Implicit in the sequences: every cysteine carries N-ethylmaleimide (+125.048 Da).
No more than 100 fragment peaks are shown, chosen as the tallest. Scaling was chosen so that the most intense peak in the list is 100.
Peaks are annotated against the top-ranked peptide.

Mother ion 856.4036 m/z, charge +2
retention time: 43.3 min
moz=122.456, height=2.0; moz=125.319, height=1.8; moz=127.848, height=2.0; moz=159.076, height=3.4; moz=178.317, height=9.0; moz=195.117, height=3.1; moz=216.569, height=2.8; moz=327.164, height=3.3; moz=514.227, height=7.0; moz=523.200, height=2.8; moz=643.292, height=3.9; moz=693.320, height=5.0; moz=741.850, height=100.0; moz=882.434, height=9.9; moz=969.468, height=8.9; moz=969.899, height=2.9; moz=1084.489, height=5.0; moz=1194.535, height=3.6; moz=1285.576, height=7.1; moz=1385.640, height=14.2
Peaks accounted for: 882.434 (y9) | 969.468 (y10) | 1084.489 (y11) | 1385.640 (y14) | 693.320 (y14(2+)) | 741.850 (y15(2+)) | 159.076 (b2) | 327.164 (b4) | 514.227 (y5-H2O)
Call: TGAPPGFDSPGPVQDGGR
Reliability: 90%
Elemental formula: C73H110N22O26; Error: -2.1 ppm; Matched intensity: 79%; Bonds covered: 6 of 17; Source protein: Uncharacterized protein (FGENESH: predicted gene_3.182, A0A0K3CBF9); Protein positions: 377-394; Organism: Rhodotorula toruloides; Measured neutral mass: 1710.793 Da; Order not fixed by the main ion series: T1-G2, P5-F7, P10-R18

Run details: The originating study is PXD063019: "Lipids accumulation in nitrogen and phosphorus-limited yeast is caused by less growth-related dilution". Species listed for the study: Yarrowia lipolytica and Rhodotorula toruloides. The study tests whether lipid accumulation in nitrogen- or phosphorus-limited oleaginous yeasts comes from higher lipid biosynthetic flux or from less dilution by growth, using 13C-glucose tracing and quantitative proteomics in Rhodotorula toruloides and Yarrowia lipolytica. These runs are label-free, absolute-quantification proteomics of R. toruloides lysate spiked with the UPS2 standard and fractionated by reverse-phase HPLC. Sample conditions: strain: IFO0880; material: cells; method: label-free data-dependent acquisition, Orbitrap Fusion Lumos. The digesting enzyme was trypsin. Fragmentation by HCD.